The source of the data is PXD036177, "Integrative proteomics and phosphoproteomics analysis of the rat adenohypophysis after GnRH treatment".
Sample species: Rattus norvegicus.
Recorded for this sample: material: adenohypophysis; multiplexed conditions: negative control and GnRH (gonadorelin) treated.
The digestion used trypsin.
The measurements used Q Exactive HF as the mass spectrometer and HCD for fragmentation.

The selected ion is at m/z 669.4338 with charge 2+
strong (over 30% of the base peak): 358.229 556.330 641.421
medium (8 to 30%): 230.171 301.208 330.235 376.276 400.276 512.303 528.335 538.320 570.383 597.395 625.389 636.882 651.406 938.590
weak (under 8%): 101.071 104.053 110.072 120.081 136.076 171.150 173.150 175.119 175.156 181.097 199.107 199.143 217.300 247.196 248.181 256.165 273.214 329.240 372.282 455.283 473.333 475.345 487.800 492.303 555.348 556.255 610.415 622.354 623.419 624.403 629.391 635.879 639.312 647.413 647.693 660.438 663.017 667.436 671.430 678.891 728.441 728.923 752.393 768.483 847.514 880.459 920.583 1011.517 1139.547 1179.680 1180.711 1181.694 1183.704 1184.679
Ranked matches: {"[TMT6plex]-AVPIGTPPK[TMT6plex]": "99%"}
PTMs: a TMT 6/10/11-plex tag on the N-terminus and a TMT 6/10/11-plex tag on K9; Formula: C57[13C]8H110N12[15N]2O15; Calculated monoisotopic mass: 1336.8484 Da; Matched intensity: 20%; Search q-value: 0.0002; Protein match: Protein PAT1 homolog 1 (Patl1, B5DF93); Protein's organism: Rattus norvegicus; Observed mass: 1336.853 Da
Fragment assignments: cleaved tag 230.17, a1 273.21, b1 301.21, a2 372.28, y1 376.28, b2 400.28, y2 473.33, y3 570.38, b4 610.42, b5 667.44, y4 671.43, b6 768.48, y7-H2O 920.58, y7 938.59